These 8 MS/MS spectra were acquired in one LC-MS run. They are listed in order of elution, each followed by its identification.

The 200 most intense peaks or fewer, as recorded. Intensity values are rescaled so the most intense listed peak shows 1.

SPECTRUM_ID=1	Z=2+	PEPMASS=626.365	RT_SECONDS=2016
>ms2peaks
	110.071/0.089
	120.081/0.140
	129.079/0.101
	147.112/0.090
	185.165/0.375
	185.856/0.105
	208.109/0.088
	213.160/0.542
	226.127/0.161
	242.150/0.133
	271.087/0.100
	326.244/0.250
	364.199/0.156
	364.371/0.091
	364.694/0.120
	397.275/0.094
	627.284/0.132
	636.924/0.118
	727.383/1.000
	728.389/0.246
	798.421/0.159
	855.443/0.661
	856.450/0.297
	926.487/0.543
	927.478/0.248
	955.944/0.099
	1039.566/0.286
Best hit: VLLAGAPQAQQR [high]
Annotated peaks: 185.165 a2+, 213.160 b2+, 242.150 int(LAG), 326.244 b3+, 364.199 y6++, 727.383 y6+, 728.389 y6+ M+1, 798.421 y7+, 855.443 y8+, 856.450 y8+ M+1, 926.487 y9+, 1039.566 y10+

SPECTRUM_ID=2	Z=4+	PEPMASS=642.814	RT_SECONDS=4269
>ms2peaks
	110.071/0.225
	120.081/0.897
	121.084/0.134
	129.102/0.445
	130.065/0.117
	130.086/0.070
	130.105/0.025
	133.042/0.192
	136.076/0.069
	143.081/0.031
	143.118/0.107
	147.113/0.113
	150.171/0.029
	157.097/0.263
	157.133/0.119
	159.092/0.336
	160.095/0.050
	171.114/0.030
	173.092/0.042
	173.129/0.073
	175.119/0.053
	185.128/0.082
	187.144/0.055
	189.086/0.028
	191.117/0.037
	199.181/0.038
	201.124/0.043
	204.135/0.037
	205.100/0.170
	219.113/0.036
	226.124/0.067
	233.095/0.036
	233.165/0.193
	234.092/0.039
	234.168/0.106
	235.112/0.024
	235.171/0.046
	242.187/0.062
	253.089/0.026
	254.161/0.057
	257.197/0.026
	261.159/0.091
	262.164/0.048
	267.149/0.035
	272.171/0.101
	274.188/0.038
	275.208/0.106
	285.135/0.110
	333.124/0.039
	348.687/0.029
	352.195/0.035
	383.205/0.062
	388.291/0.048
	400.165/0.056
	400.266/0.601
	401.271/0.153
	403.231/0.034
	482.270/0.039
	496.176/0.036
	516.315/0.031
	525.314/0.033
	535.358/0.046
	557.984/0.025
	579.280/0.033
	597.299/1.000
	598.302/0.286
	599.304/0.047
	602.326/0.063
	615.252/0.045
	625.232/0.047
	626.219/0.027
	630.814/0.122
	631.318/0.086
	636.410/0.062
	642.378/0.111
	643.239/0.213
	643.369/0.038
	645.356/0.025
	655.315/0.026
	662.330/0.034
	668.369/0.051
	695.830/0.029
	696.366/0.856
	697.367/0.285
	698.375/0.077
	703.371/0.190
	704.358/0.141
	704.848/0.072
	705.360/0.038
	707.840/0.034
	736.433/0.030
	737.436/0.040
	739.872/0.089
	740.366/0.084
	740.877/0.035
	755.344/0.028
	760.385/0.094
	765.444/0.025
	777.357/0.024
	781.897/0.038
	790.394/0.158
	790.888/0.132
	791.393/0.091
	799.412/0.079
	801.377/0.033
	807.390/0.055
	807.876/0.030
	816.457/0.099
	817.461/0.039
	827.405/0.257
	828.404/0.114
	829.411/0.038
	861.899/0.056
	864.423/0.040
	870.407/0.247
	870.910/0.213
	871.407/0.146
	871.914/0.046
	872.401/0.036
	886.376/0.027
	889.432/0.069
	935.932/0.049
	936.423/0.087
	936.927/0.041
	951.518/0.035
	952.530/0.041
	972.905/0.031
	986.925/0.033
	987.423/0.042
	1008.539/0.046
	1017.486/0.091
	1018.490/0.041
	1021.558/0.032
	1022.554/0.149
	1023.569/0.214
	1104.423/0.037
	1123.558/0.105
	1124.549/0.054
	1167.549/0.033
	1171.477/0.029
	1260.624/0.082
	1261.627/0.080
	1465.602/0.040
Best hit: ALAGWLRPEDGGQAEGAEDELEVR [high]
Annotated peaks: 157.133 a2+, 159.092 immonium W, 160.095 immonium W M+1, 175.119 y1+, 185.128 b2+, 274.188 y2+, 403.231 y3+, 516.315 y4+, 645.356 y5+, 760.385 y6+, 889.432 y7+, 1017.486 y9+, 1018.490 y9+ M+1

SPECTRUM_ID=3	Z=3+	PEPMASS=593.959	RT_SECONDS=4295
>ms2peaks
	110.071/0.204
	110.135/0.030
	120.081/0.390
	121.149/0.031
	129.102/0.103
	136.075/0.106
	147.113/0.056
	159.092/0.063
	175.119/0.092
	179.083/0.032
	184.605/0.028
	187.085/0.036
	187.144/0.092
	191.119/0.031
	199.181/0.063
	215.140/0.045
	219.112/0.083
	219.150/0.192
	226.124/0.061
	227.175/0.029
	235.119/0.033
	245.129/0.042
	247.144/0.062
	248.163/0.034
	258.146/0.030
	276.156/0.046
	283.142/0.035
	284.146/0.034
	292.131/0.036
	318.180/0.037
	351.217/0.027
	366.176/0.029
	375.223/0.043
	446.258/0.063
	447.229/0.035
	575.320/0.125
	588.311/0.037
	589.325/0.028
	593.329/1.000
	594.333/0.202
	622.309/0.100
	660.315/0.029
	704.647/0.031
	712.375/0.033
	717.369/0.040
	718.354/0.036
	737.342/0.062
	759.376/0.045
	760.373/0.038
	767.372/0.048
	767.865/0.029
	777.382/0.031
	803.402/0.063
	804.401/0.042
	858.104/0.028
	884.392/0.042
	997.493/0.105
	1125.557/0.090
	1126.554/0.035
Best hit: VFVDGHQLFDFYHR [very high]
Annotated peaks: 110.071 immonium H, 120.081 immonium F, 136.075 immonium Y, 175.119 y1+, 219.150 a2+, 247.144 b2+, 622.309 y4+, 660.315 y10++, 737.342 y5+, 767.372 y12++, 884.392 y6+, 997.493 y7+, 1125.557 y8+, 1126.554 y8+ M+1

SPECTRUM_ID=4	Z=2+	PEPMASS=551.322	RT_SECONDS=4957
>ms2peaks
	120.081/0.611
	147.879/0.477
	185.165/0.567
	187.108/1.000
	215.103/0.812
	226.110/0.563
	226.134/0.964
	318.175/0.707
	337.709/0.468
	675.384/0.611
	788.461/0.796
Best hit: DVVIMLLGNK [high]
Annotated peaks: 187.108 a2+, 215.103 b2+, 318.175 y3+, 675.384 y6+, 788.461 y7+

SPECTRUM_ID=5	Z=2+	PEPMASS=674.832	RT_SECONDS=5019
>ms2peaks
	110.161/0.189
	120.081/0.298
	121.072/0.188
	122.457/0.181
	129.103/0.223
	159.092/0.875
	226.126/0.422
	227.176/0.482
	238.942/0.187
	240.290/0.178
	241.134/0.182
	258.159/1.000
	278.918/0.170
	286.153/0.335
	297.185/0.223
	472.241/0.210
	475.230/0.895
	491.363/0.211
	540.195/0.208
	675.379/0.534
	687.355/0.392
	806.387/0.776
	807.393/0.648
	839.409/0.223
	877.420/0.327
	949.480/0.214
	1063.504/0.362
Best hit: WVWAPSFPAC(+57.02)K [high]
Annotated peaks: 120.081 immonium F, 129.103 y1-H2O+, 159.092 immonium W, 258.159 a2+, 286.153 b2+, 472.241 b3+, 475.230 y4+, 806.387 y7+, 807.393 y7+ M+1, 877.420 y8+, 1063.504 y9+

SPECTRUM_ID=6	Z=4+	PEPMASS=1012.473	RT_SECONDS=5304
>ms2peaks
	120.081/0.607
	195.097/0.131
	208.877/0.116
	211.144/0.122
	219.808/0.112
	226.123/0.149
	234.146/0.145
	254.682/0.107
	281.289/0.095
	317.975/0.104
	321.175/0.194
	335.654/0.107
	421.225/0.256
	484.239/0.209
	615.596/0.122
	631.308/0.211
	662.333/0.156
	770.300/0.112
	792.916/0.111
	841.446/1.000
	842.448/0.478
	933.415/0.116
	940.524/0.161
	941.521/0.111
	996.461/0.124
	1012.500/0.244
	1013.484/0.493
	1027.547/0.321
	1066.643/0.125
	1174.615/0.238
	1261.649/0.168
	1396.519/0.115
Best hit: TDFYKDLTSLGHNENQQGSFSSQGGSSFSVPIFYSSK [high]
Annotated peaks: 120.081 immonium F, 211.144 int(PI), 234.146 y2+, 321.175 y3+, 421.225 y7++, 484.239 y4+, 631.308 y5+, 841.446 y7+, 842.448 y7+ M+1, 940.524 y8+, 941.521 y8+ M+1, 996.461 b17++, 1027.547 y9+, 1174.615 y10+, 1261.649 y11+

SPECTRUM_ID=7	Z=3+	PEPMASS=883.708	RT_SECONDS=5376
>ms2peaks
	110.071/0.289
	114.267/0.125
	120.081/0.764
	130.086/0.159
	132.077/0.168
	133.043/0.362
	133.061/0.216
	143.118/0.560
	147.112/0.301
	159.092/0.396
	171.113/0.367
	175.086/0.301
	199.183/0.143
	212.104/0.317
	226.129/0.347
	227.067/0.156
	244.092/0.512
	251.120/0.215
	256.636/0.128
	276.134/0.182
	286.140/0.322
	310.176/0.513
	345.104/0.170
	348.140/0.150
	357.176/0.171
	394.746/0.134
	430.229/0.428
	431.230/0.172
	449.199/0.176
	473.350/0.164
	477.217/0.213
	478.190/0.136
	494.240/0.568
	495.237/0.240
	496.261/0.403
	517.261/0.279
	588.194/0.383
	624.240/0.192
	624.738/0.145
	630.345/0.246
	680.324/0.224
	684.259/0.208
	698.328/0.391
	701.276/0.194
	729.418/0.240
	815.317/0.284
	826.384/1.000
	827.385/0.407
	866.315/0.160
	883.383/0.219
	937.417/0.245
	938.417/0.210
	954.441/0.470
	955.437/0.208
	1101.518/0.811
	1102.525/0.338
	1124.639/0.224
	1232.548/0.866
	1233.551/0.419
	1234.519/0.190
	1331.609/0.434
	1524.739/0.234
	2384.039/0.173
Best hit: DQDNDLNTGNC(+57.02)AVMFQGAW(+15.99)WYK [high]
Annotated peaks: 120.081 immonium F, 130.086 y1-NH3+, 133.043 immonium C(cam), 143.118 int(AV-CO), 147.112 y1+, 159.092 immonium W, 171.113 int(AV), 227.067 b2-NH3+, 244.092 b2+, 276.134 int(FQ), 310.176 y2+, 345.104 int(DND), 496.261 y3+, 588.194 b5+, 684.259 b6-NH3+, 698.328 y4+, 701.276 b6+, 815.317 b7+, 826.384 y6+, 827.385 y6+ M+1, 937.417 y7-NH3+, 938.417 y7-NH3+ M+1, 954.441 y7+, 955.437 y7+ M+1, 1101.518 y8+, 1102.525 y8+ M+1, 1232.548 y9+, 1233.551 y9+ M+1, 1331.609 y10+

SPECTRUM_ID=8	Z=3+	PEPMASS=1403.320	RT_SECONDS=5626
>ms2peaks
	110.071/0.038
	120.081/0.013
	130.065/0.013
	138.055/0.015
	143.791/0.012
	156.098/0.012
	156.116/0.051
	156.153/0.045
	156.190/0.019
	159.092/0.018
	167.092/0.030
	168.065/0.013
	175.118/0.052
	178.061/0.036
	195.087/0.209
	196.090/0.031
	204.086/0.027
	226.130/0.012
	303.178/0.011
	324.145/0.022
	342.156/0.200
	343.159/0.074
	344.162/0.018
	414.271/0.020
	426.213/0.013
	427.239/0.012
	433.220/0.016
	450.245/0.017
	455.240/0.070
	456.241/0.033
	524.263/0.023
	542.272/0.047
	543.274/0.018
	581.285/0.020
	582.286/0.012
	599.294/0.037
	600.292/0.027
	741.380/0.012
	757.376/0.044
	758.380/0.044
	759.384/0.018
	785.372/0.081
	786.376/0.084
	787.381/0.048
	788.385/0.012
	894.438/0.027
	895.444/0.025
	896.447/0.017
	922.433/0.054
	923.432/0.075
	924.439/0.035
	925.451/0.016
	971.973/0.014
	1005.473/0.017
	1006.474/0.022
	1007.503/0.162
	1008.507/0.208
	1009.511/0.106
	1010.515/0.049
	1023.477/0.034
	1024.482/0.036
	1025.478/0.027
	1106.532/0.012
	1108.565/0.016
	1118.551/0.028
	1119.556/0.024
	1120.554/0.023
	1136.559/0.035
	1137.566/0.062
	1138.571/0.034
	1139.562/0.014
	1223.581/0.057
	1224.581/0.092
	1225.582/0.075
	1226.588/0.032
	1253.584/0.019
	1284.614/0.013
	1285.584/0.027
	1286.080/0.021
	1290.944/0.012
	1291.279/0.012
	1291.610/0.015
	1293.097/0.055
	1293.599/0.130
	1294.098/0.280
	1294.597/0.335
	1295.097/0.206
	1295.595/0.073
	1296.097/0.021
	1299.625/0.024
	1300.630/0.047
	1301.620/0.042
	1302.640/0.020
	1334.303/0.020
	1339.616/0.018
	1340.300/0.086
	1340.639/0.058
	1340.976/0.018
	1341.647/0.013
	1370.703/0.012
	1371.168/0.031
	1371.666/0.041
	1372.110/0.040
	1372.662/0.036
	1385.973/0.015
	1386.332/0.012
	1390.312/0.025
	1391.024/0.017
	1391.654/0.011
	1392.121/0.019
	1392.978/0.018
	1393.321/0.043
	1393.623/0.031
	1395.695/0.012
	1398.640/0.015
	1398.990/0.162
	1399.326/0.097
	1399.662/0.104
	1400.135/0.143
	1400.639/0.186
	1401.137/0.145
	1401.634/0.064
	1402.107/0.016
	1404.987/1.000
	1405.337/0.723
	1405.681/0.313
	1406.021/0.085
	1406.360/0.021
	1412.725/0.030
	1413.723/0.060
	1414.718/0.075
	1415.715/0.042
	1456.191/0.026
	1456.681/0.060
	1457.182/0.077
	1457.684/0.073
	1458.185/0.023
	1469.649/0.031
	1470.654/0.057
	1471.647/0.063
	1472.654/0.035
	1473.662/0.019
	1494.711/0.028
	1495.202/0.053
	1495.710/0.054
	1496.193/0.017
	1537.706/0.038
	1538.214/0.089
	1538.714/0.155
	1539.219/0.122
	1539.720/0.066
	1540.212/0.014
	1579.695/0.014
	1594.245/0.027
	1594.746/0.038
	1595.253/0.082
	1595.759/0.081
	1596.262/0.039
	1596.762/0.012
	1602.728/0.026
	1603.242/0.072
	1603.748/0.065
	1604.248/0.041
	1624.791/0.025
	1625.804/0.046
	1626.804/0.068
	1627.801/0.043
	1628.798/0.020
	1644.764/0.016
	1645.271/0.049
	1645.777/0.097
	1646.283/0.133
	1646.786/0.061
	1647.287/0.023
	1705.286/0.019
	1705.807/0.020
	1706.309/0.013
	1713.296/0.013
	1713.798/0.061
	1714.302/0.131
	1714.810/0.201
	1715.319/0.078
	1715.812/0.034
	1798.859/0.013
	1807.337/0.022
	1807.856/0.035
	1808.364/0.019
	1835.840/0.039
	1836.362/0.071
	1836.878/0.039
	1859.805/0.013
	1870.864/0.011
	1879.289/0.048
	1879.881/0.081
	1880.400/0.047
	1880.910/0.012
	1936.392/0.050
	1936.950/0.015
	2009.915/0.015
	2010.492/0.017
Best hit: GHFLSGWHTIYLPDC(+57.02)RPLTVLC(+57.02)DMDTDGGGWTVFQR [high]
Annotated peaks: 110.071 immonium H, 120.081 immonium F, 159.092 immonium W, 167.092 a2+, 175.118 y1+, 195.087 b2+, 196.090 b2+ M+1, 303.178 y2+, 324.145 b3-H2O+, 342.156 b3+, 343.159 b3+ M+1, 344.162 b3+ M+2, 433.220 y3-NH3+, 450.245 y3+, 455.240 b4+, 456.241 b4+ M+1, 524.263 b5-H2O+, 542.272 b5+, 543.274 b5+ M+1, 581.285 b6-H2O+, 582.286 b6-H2O+ M+1, 599.294 b6+, 600.292 b6+ M+1, 757.376 a7+, 785.372 b7+, 894.438 a8+, 895.444 a8+ M+1, 896.447 a8+ M+2, 922.433 b8+, 1005.473 b9-H2O+, 1007.503 y9+, 1023.477 b9+, 1024.482 b9+ M+1, 1025.478 b9+ M+2, 1108.565 a10+, 1118.551 b10-H2O+, 1119.556 b10-H2O+ M+1, 1120.554 b10-H2O+ M+2, 1136.559 b10+, 1223.581 y11+, 1299.625 b11+, 1398.640 y24++, 1469.649 y13+, 1624.791 b14+, 1625.804 b14+ M+1, 1626.804 b14+ M+2, 1627.801 b14+ M+3, 1870.864 b33-H2O++

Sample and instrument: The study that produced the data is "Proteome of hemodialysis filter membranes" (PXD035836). The sample was prepared from Homo sapiens. Proteins adsorbed to used hemodialysis filter membranes from end-stage renal disease patients were eluted with a chaotropic buffer and characterised by shotgun proteomics to define a core membrane-bound proteome. The design covers inter-patient variability (one dialyzer per patient, helixone versus standard polysulfone membranes) and intra-patient stability (four dialyzers of one patient over 10 days). Experimental condition: material: hemodialysis membrane eluate; clinical group: end stage renal disease; treatment: hemodialysis; extract: chaotropic buffer elution; time: day 9; method: Orbitrap Exploris 480 with FAIMS. Digestion: trypsin. Note that fragmentation was by HCD.